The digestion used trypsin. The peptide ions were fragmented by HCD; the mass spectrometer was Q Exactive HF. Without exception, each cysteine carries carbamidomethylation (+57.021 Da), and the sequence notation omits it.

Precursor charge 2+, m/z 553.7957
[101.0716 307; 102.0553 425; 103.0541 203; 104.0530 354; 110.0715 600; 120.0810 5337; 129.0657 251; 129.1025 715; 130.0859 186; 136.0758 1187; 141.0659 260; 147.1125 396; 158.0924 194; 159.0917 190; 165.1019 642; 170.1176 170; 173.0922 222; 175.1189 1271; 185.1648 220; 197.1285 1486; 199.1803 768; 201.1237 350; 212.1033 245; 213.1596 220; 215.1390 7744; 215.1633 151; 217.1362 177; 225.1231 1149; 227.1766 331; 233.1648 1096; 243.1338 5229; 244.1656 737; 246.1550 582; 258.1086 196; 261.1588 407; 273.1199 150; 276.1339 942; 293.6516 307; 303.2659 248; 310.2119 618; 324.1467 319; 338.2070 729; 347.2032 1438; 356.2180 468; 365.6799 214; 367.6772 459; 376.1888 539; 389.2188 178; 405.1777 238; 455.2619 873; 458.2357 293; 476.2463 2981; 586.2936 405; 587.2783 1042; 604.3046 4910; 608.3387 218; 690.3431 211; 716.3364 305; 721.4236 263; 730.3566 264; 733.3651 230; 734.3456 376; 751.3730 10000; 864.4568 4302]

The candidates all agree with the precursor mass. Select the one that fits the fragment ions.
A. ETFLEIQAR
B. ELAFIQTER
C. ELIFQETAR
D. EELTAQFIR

Best fit: C
How many b and y ions does each candidate match? 3 for A, 3 for B, 10 for C and 1 for D.

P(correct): 0.99
Marked peaks: {"175.1189": "y1", "246.1550": "y2", "347.2032": "y3", "476.2463": "y4", "604.3046": "y5", "751.3730": "y6", "376.1888": "y6^2", "864.4568": "y7", "243.1338": "b2", "356.2180": "b3", "158.0924": "y1-NH3", "458.2357": "y4-H2O", "586.2936": "y5-H2O", "587.2783": "y5-NH3", "293.6516": "y5-H2O^2", "733.3651": "y6-H2O", "734.3456": "y6-NH3", "367.6772": "y6-NH3^2", "225.1231": "b2-H2O", "338.2070": "b3-H2O", "102.0553": "a1", "215.1390": "a2", "173.0922": "int(TA)", "199.1803": "int(LI-CO)", "227.1766": "int(LI)", "233.1648": "int(IF-CO)", "258.1086": "int(QE)", "261.1588": "int(IF)", "276.1339": "int(FQ)", "389.2188": "int(IFQ)", "405.1777": "int(FQE)", "101.0716": "immonium Q", "120.0810": "immonium F"}